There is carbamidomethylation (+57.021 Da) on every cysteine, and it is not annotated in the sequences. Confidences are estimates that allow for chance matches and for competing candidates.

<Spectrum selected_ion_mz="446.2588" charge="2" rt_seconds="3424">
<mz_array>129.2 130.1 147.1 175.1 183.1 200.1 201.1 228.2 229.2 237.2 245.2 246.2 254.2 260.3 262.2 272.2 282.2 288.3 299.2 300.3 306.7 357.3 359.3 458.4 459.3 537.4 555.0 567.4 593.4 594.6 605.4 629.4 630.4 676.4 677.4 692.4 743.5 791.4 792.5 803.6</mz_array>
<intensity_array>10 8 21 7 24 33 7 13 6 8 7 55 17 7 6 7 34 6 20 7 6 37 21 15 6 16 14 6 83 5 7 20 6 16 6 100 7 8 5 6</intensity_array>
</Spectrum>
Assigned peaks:
175.1 → y1
183.1 → b2-NH3
200.1 → b2
228.2 → y2-H2O
246.2 → y2
282.2 → b3-NH3
299.2 → b3
359.3 → y3
593.4 → y5
629.4 → b6-NH3
630.4 → b6-NH3 isotope
692.4 → y6
803.6 → y7-NH3
Peptide call: AQVYALAR, probability 99%
PTMs: none
Calculated monoisotopic mass: 890.4974 Da
Error: +6.3 ppm
Backbone bonds with an ion: 5 of 7
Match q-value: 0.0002
Measured neutral mass: 890.503 Da
Order taken from the database: A1-Q2, Y4-A5

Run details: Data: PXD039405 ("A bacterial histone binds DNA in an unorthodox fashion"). The study tests whether the histone-fold protein Bd0055 is an abundant chromatin component in the predatory bacterium Bdellovibrio bacteriovorus. Label-free proteomics was done on whole cell extracts of attack-phase cells and on sucrose-gradient fractions (soluble top fraction versus nucleoid fraction) to measure protein abundance and nucleoid enrichment. This deposit holds whole cell extract runs and top-fraction runs, each in duplicate. Sample conditions: organism: Bdellovibrio bacteriovorus; material: cells; extract: sucrose gradient top fraction (soluble cytosolic proteins); method: LTQ Orbitrap Velos, CID, 120 min stepped gradient. The proteins were cleaved with trypsin. Acquired with CID fragmentation. Expect fragment mass errors of up to 0.5 m/z.